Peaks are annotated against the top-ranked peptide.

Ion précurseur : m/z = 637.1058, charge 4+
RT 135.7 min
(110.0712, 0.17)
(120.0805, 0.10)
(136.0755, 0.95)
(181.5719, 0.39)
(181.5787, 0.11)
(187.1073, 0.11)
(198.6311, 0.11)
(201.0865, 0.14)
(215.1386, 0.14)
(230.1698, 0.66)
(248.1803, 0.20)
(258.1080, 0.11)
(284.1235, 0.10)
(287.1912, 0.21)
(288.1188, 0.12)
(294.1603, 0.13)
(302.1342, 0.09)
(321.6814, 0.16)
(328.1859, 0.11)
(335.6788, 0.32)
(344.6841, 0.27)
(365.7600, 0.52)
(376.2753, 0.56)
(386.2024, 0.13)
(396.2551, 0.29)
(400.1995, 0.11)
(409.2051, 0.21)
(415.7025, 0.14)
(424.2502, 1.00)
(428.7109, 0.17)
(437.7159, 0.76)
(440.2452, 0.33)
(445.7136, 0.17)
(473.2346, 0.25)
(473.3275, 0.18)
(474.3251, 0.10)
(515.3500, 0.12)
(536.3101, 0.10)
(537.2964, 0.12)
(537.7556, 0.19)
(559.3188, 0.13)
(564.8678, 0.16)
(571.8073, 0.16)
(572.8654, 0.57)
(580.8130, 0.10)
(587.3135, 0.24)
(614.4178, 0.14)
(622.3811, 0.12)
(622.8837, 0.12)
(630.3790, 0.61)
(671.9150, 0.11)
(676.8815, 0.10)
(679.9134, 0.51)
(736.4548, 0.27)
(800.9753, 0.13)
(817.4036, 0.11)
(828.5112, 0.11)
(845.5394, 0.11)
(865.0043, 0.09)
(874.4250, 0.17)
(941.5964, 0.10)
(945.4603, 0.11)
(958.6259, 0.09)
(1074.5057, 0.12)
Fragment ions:
110.0712	immonium H
136.0755	immonium Y
187.1073	internal SV
201.0865	internal AE
230.1698	cleaved tag
258.1080	internal EGA
284.1235	internal VDS-H2O
287.1912	b1
288.1188	internal TEG
294.1603	b3++
302.1342	internal VDS
328.1859	internal LVD
335.6788	b4-H2O++
344.6841	b4++
365.7600	y4++
376.2753	y1
396.2551	a2
400.1995	b5-H2O++
409.2051	b5++
424.2502	b2
428.7109	b6-H2O++
437.7159	b6++
473.2346	b7++
515.3500	y2-NH3
537.7556	b8++
559.3188	a3
572.8654	y8++
587.3135	b3
614.4178	y3-NH3
630.3790	y9++
679.9134	y10++
736.4548	y11++
800.9753	y12++
817.4036	b5
828.5112	y5-NH3
845.5394	y5
865.0043	y14++
874.4250	b6
941.5964	y6-NH3
945.4603	b7
958.6259	y6
1074.5057	b8
Candidate peptides:
#1 [TMT6plex]-GHYTEGAELVDSVLDVVRK[TMT6plex] (99%)
Molecular formula: C107[13C]8H187N27[15N]2O35
Calculated monoisotopic mass: 2544.3953 Da
Matched intensity: 77%
Bonds covered: 15 of 18
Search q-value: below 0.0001
Precursor neutral mass: 2544.394 Da

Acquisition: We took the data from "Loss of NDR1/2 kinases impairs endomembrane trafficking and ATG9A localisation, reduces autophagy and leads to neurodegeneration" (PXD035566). The sample material stems from Mus musculus. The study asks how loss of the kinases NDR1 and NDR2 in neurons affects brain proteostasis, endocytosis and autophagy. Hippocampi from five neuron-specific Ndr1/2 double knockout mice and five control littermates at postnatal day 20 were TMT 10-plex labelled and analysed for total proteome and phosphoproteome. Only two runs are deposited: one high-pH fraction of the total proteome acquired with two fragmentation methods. Conditions of this sample: strain: C57BL/6J background; material: hippocampus; time: postnatal day 20; extract: total proteome (phospho-enrichment flow-through), high-pH reversed-phase fraction; tmt mix: 5 control and 5 Ndr1/2 double knockout hippocampi; fraction: high-pH fraction 4. Cleaved with trypsin. Setup: Orbitrap Eclipse, HCD.